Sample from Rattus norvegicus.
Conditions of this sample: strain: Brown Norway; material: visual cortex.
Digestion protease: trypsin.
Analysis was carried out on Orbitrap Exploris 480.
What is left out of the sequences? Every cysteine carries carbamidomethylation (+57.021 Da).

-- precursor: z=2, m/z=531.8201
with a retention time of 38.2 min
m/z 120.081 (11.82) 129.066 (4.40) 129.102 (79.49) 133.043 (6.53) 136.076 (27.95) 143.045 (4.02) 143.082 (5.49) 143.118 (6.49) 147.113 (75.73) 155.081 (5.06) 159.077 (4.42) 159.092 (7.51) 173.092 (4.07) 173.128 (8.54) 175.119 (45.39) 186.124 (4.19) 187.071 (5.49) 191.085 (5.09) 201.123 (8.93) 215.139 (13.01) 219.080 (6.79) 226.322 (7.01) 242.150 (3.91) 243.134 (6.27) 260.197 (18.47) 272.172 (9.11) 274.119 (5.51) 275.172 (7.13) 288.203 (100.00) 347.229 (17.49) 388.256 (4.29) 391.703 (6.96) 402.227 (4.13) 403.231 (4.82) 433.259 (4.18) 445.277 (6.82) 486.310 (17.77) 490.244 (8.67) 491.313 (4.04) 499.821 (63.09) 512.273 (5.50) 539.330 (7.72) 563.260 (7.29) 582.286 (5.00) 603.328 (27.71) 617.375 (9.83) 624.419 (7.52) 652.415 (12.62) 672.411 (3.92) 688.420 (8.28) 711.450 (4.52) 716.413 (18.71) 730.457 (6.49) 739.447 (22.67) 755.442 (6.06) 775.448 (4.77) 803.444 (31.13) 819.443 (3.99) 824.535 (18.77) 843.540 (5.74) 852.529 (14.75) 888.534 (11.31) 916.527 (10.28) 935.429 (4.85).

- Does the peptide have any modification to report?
  Reportable modification: yes; oxidation on M1.

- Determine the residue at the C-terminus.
  Lysine (K)

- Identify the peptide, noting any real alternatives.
  M(+15.99)RSVLISLK (prob. 0.99)

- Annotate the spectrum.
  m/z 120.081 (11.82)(n/a) 129.066 (4.40)(n/a) 129.102 (79.49)(y1-H2O) 133.043 (6.53)(n/a) 136.076 (27.95)(n/a) 143.045 (4.02)(n/a) 143.082 (5.49)(n/a) 143.118 (6.49)(n/a) 147.113 (75.73)(y1) 155.081 (5.06)(n/a) 159.077 (4.42)(n/a) 159.092 (7.51)(n/a) 173.092 (4.07)(n/a) 173.128 (8.54)(n/a) 175.119 (45.39)(n/a) 186.124 (4.19)(n/a) 187.071 (5.49)(n/a) 191.085 (5.09)(n/a) 201.123 (8.93)(n/a) 215.139 (13.01)(n/a) 219.080 (6.79)(n/a) 226.322 (7.01)(n/a) 242.150 (3.91)(n/a) 243.134 (6.27)(n/a) 260.197 (18.47)(y2) 272.172 (9.11)(n/a) 274.119 (5.51)(n/a) 275.172 (7.13)(n/a) 288.203 (100.00)(n/a) 347.229 (17.49)(y3) 388.256 (4.29)(n/a) 391.703 (6.96)(n/a) 402.227 (4.13)(b7²⁺) 403.231 (4.82)(n/a) 433.259 (4.18)(n/a) 445.277 (6.82)(n/a) 486.310 (17.77)(n/a) 490.244 (8.67)(b4) 491.313 (4.04)(n/a) 499.821 (63.09)(precursor-CH4SO²⁺) 512.273 (5.50)(n/a) 539.330 (7.72)(b5-CH4SO) 563.260 (7.29)(n/a) 582.286 (5.00)(n/a) 603.328 (27.71)(b5) 617.375 (9.83)(n/a) 624.419 (7.52)(n/a) 652.415 (12.62)(b6-CH4SO) 672.411 (3.92)(n/a) 688.420 (8.28)(a6) 711.450 (4.52)(n/a) 716.413 (18.71)(b6) 730.457 (6.49)(n/a) 739.447 (22.67)(b7-CH4SO) 755.442 (6.06)(n/a) 775.448 (4.77)(a7) 803.444 (31.13)(b7) 819.443 (3.99)(n/a) 824.535 (18.77)(n/a) 843.540 (5.74)(n/a) 852.529 (14.75)(b8-CH4SO) 888.534 (11.31)(a8) 916.527 (10.28)(b8) 935.429 (4.85)(n/a).

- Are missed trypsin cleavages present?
  The missed-cleavage count is 1, with no cut after R2.

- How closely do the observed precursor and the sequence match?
  The m/z calculates to 531.8206, so the error is -1.0 ppm.